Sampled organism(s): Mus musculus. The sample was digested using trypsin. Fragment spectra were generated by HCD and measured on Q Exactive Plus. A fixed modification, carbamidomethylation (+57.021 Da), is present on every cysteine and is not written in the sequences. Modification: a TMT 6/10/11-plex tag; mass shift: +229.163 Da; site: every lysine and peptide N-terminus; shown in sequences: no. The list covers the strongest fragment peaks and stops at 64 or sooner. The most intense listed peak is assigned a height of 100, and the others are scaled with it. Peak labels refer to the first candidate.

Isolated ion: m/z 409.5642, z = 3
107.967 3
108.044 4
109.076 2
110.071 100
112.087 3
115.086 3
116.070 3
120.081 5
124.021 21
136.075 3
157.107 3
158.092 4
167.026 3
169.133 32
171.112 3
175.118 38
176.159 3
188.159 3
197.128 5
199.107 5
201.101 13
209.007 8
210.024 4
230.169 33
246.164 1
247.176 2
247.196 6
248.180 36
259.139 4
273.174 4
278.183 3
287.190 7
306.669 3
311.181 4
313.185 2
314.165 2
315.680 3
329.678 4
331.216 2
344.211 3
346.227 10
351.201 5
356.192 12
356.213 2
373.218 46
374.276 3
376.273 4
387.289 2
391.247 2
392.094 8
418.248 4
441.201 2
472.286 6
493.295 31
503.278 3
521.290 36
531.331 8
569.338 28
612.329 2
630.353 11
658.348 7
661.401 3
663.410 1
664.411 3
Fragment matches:
* 175.118 = y1+
* 373.218 = y3+
* 472.286 = y4+
* 569.338 = y5+
* 287.190 = b1+
* 521.290 = b3+
* 658.348 = b4+
* 329.678 = b4++
* 157.107 = y1-H2O+
* 158.092 = y1-NH3+
* 259.139 = y2-NH3+
* 356.192 = y3-NH3+
* 356.213 = b2-H2O+
* 503.278 = b3-H2O+
* 346.227 = a2+
* 493.295 = a3+
* 630.353 = a4+
* 169.133 = internal PV-CO
* 171.112 = internal PT-CO
* 197.128 = internal PV
* 199.107 = internal PT
* 110.071 = H immonium
* 112.087 = R-NH3 immonium
* 120.081 = F immonium
* 230.169 = cleaved tag
Top candidate: GSFHPVPTR
Confidence: near certain, 99%
Molecular formula: C53[13C]4H88N15[15N]O14 | Bond coverage: 6 of 8 | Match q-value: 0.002 | From protein: Probable JmjC domain-containing histone demethylation protein 2C (Jmjd1c, Q69ZK6) | Location: 503-511 | Species: Mus musculus | Precursor neutral mass: 1225.671 Da | Residues the ladder does not order: S2-F3, P7-T8